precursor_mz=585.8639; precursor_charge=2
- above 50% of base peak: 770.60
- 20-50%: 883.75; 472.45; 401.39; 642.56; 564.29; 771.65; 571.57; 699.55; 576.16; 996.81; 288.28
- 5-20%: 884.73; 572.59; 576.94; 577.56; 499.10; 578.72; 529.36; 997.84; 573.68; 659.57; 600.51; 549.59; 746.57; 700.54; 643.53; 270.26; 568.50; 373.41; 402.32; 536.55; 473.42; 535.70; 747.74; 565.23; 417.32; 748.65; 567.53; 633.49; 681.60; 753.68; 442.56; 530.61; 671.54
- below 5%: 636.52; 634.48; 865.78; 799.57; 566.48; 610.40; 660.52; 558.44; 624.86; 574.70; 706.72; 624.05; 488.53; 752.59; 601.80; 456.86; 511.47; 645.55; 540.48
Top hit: SSLIQAVALLR, almost certain, 99%
Intensity explained: 61% | Cleavages seen: 6 of 10 | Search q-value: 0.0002 | Measured neutral mass: 1169.713 Da | Order not fixed by the main ion series: A8-R11
Marked peaks: 770.60 (y7), 883.75 (y8), 472.45 (y4), 401.39 (y3 or b4), 642.56 (y6), 771.65 (y7 13C), 571.57 (y5), 699.55 (b7), 996.81 (y9), 288.28 (b3 or y2), 884.73 (y8 13C), 499.10 (y9^2), 529.36 (b5), 997.84 (y9 13C), 600.51 (b6), 700.54 (b7 13C), 643.53 (y6 13C), 270.26 (b3-18), 373.41 (a4), 473.42 (y4 13C), 681.60 (b7-18), 671.54 (a7), 511.47 (b5-18)

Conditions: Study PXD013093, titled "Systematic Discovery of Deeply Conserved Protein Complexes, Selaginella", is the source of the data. The sample was sourced from Selaginella moellendorffii. Recorded for this sample: run type: fraction series; material: green tissue; extract: native protein extract, size exclusion chromatography; fraction: SEC fraction 06. The protease used was trypsin. Instrument = Orbitrap Fusion Lumos. Fragment masses are of low resolution, good to about 0.5 m/z.